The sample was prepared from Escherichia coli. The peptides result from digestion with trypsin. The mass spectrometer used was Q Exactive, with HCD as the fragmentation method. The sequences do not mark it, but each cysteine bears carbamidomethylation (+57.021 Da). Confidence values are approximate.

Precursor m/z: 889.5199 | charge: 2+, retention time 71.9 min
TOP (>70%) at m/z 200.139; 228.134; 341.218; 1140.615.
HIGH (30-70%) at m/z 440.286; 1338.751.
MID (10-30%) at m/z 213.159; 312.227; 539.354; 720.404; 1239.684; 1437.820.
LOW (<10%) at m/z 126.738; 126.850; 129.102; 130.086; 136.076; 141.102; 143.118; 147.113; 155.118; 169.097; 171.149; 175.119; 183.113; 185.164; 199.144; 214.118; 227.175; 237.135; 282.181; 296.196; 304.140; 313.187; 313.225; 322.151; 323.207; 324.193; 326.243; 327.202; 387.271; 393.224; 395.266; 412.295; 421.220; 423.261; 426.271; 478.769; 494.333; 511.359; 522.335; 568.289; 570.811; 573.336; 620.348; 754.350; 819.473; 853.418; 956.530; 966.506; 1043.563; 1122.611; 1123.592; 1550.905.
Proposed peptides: {"NILVVVPSHVFGEVLR": "99%"}
Modifications: none
Molecular formula: C83H136N22O21
Calculated monoisotopic mass: 1777.0250 Da
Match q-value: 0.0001
Observed mass: 1777.025 Da
Order not fixed by the main ion series: N1-I2, G12-E13, V14-L15
Interpreted peaks: int VV-CO 171.149 | y1 175.119 | int LV-CO 185.164 | int VV 199.144 | a2 200.139 | int LV 213.159 | int IL 227.175 | b2 228.134 | int HV 237.135 | int VVP 296.196 | int PSH-H2O 304.140 | int LVV 312.227 | a3 313.225 | int PSH 322.151 | b3-H2O 323.207 | b3-NH3 324.193 | int ILV 326.243 | b3 341.218 | y3 387.271 | int VVVP 395.266 | a4 412.295 | int VPSH 421.220 | b4-NH3 423.261 | b4 440.286 | y8 2+ 478.769 | a5 511.359 | b5 539.354 | int PSHVF 568.289 | y10 2+ 570.811 | y5 573.336 | y11 2+ 620.348 | y6 720.404 | y7 819.473 | y8 956.530 | y9 1043.563 | y10-H2O 1122.611 | y10-NH3 1123.592 | y10 1140.615 | y11 1239.684 | y12 1338.751 | y13 1437.820 | y14 1550.905